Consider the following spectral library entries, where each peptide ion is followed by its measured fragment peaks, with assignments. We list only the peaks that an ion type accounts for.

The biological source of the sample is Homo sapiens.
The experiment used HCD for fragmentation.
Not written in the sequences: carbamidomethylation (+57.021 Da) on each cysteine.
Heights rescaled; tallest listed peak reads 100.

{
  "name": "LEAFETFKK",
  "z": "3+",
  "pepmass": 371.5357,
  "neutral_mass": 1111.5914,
  "data": [[120.0805, 100, "imm F"], [129.1018, 57, "y1-H2O"], [130.0858, 12, "y1-NH3"], [147.1121, 16, "y1"], [173.0914, 15, "int(EA-CO)"], [183.0760, 6, "int(EA-H2O)"], [191.1170, 44, "int(AF-CO)"], [201.0859, 8, "int(EA)"], [215.1380, 48, "a2"], [219.1117, 14, "int(AF)"], [221.1274, 4, "int(TF-CO)"], [243.1329, 19, "b2"], [249.1222, 13, "int(TF)"], [257.1964, 5, "y2-H2O"], [275.2065, 22, "y2"], [276.1694, 19, "int(FK)"], [277.1171, 14, "int(FE)"], [314.1735, 6, "b3"], [317.6804, 7, "y5-H2O 2+"], [330.1423, 5, "int(EAF-H2O)"], [348.1538, 3, "int(EAF)"], [360.1532, 9, "int(FET-H2O)"], [377.2180, 4, "int(TFK)"], [378.1634, 6, "int(FET)"], [391.2133, 4, "y6-H2O 2+"], [400.2188, 20, "y6 2+"], [422.2737, 14, "y3"], [426.7319, 3, "y7-H2O 2+"], [435.7374, 14, "y7 2+"], [491.2535, 23, "y8-H2O 2+"], [500.2571, 5, "y8 2+"], [505.3128, 3, "y4-H2O"], [506.2596, 3, "int(ETFK)"], [523.3218, 40, "y4"], [634.3520, 22, "y5-H2O"], [652.3632, 54, "y5"], [781.4271, 3, "y6-H2O"], [799.4316, 26, "y6"], [870.4611, 4, "y7"]]
}
Probability: 99%

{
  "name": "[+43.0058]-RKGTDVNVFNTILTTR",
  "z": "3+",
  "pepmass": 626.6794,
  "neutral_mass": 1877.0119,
  "data": [[175.1191, 15, "y1"], [186.1237, 8, "int(KG)"], [187.1436, 4, "int(TI-CO)"], [214.1185, 10, "int(VN)"], [215.1388, 6, "int(TI)"], [216.0978, 7, "int(NT)"], [262.1180, 8, "int(FN)"], [276.1675, 6, "y2"], [345.1535, 4, "int(FNT-H2O)"], [350.6900, 8, "b6 2+"], [363.1656, 4, "int(FNT)"], [377.2139, 22, "y3"], [399.1970, 6, "b7-NH3 2+"], [407.7118, 21, "b7 2+"], [448.7350, 4, "b8-NH3 2+"], [457.2464, 27, "b8 2+"], [474.2701, 6, "y8-H2O 2+"], [474.7651, 5, "y8-NH3 2+"], [486.2785, 3, "b4"], [490.2985, 56, "y4"], [584.2839, 5, "b5-NH3"], [601.3054, 42, "b5"], [603.3837, 36, "y5"], [621.0029, 9, "precursor-NH3 3+"], [629.3138, 8, "b11-H2O 2+"], [629.8199, 8, "b11-H2O 2+ 13C"], [638.3264, 10, "b11 2+"], [700.3711, 28, "b6"], [704.4293, 37, "y6"], [797.3912, 7, "b7-NH3"], [800.4606, 16, "y7-H2O"], [801.4511, 18, "y7-NH3"], [814.4142, 100, "b7"], [818.4718, 75, "y7"], [885.4881, 12, "a8"], [896.4598, 6, "b8-NH3"], [913.4840, 50, "b8"], [947.5314, 13, "y8-H2O"], [948.5205, 22, "y8-NH3"], [965.5406, 77, "y8"], [1060.5521, 11, "b9"], [1064.6147, 8, "y9"], [1178.6504, 4, "y10"]]
}
Probability: 98%